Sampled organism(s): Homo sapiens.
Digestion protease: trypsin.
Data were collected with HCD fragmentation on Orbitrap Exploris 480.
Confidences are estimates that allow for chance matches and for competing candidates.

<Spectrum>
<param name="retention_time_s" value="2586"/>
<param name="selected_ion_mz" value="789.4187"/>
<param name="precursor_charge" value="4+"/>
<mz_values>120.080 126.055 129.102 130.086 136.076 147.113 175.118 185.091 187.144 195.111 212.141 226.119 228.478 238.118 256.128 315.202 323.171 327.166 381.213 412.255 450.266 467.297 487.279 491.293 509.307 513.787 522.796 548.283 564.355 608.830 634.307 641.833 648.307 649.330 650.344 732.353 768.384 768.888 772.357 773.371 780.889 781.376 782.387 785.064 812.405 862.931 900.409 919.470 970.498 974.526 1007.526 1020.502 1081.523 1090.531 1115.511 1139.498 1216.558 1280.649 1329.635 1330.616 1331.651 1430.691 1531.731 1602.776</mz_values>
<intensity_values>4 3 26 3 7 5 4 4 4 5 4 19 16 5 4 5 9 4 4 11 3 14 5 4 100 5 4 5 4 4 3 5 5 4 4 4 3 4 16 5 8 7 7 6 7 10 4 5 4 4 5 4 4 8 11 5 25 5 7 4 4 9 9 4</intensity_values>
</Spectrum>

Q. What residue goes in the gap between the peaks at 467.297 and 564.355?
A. The interval measures 97.058 and matches proline (P), residue mass 97.053.

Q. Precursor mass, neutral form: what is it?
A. 3153.646 Da, calculated as (m/z − 1.00728) × 4.

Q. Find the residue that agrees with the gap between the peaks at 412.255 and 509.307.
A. A gap of 97.052 fits proline (P), residue mass 97.053.

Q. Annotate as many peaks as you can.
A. {"y1": 147.113, "y3": 315.202, "y4": 412.255, "y5": 509.307, "y12": 1280.649, "y14 2+": 768.888, "y15 2+": 812.405, "y16 2+": 862.931, "y17 2+": 919.470, "b4": 467.297, "b5": 564.355, "b9 2+": 487.279, "b10 2+": 522.796, "b12 2+": 608.830, "y1-H2O": 129.102, "y1-NH3": 130.086, "b4-NH3": 450.266, "b10-H2O 2+": 513.787, "b13-H2O 2+": 650.344, "PSA-H2O internal": 238.118, "PSA internal": 256.128, "PQP internal": 323.171, "PSAA internal": 327.166, "PQPPQ internal": 548.283}

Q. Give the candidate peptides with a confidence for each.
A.
* KLPQPPQPSAATTLTSQQPSTSRQDPPPAK | 99%